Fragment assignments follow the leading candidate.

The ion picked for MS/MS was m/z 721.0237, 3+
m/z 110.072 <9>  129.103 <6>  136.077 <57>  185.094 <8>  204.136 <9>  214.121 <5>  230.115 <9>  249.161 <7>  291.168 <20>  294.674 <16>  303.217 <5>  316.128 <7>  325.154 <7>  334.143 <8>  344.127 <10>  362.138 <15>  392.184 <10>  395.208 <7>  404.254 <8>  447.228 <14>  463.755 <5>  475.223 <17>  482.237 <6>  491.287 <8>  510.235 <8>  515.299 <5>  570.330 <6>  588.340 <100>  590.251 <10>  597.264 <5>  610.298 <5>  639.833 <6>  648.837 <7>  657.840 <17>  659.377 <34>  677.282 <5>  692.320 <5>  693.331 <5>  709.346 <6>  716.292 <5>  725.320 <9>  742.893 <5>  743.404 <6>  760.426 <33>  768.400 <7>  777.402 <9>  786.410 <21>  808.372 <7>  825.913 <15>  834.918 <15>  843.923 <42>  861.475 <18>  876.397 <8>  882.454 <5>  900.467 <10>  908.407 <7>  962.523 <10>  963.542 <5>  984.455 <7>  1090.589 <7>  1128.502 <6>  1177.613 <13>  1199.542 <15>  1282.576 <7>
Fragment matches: 204.136 is y2 +GK, 291.168 is y3 +S, 404.254 is y4 +L, 491.287 is y5 +S, 588.340 is y6 +P, 294.674 is y6^2+, 659.377 is y7 +A, 760.426 is y8 +T, 861.475 is y9 +T, 962.523 is y10 +T, 1090.589 is y12 +GA, 1177.613 is y13 +S, 657.840 is y14^2+ +H, 742.893 is y16^2+ +GI, 786.410 is y17^2+ +S, 843.923 is y18^2+ +D, 900.467 is y19^2+ +L, 362.138 is b3 +[-17.0265]-QSY, 475.223 is b4 +L, 590.251 is b5 +D, 677.282 is b6 +S, 984.455 is b9 +GIH, 1128.502 is b11 +SG, 1199.542 is b12 +A, 129.103 is y1-18, 570.330 is y6-18, 743.404 is y8-17, 648.837 is y14-18^2+, 777.402 is y17-18^2+, 834.918 is y18-18^2+, 344.127 is b3-18, 716.292 is b7-18, 1282.576 is b13-18, 692.320 is b14-18^2+, 334.143 is a3, 447.228 is a4, 185.094 is int PS, 230.115 is int GAT, 392.184 is int YLD, 395.208 is int SGIH, 110.072 is imm. H, 136.077 is imm. Y
Ranking:
  [-17.0265]-QSYLDSGIHSGATTTAPSLSGK | 0.99
Mods: cyclisation to pyroglutamate on the N-terminus | Precursor error: +7.3 ppm | Bonds covered: 17 of 21 | Protein's organism: Homo sapiens

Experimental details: The sample was taken from Homo sapiens. How were the ions fragmented? By HCD.